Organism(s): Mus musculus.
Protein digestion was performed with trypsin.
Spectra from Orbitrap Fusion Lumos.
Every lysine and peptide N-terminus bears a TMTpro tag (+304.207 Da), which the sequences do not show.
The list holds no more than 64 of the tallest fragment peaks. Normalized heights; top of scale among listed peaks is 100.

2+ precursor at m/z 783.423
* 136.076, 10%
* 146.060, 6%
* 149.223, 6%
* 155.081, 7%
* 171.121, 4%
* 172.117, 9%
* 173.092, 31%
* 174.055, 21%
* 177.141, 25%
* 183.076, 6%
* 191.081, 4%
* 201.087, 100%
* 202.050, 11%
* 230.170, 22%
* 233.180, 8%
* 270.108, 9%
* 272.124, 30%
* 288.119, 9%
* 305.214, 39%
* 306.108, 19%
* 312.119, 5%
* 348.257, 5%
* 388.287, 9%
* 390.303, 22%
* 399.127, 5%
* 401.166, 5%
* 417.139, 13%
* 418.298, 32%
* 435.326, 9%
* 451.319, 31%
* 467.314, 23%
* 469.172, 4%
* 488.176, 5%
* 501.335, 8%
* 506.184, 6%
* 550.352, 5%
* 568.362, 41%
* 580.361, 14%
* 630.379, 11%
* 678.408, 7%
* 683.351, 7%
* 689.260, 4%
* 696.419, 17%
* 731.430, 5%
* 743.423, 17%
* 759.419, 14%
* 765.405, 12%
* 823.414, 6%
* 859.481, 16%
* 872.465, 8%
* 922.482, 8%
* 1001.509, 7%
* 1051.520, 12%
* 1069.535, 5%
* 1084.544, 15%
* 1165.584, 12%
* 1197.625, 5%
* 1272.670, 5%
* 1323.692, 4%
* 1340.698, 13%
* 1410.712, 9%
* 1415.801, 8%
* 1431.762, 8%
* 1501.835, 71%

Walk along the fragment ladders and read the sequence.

Neutral precursor mass: 1564.831 Da, from m/z 783.423 at charge 2+.

y ions in order from the C-terminus, measured from water plus a proton (19.018):
y1 451.319: +432.301 = K(+304.21)
y2 580.361: +129.042 = E
y3 743.423: +163.062 = Y
y4 872.465: +129.042 = E
y5 1001.509: +129.044 = E
Last y ion to whole peptide (MH+): 564.33 = a gap that may be L/I + M(+15.99), or P + Y, after taking off the terminal +304.21 (this step gives no order)

b series, reading in from the N-terminus, initial value a proton (1.007):
b1 418.298: +417.291 = L/I with the terminal +304.21
b(n) 823.414: +405.116 = a gap (residues unknown)
(MH+ - H2O) less the final b ion: 724.41 = a gap (residues unknown)

The complement of y 1001.509 lies 147.04 from b 418.298: M(+15.99)

Match: LM[+15.9949]EEYEK, calculated mass 1564.830 Da. Telling L from I takes more than these masses.

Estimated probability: 99%
Identified fragments:
ion	m/z
imm. Y	136.076
cleaved tag	305.214
a_1	390.303
b_1	418.298
y_1	451.319
b_2-CH4SO	501.335
y_2	580.361
b_3-CH4SO	630.379
y_3	743.423
b_4-CH4SO	759.419
b_4	823.414
y_4	872.465
b_5-CH4SO	922.482
y_5	1001.509
b_6-CH4SO	1051.520
y_6-CH4SO	1084.544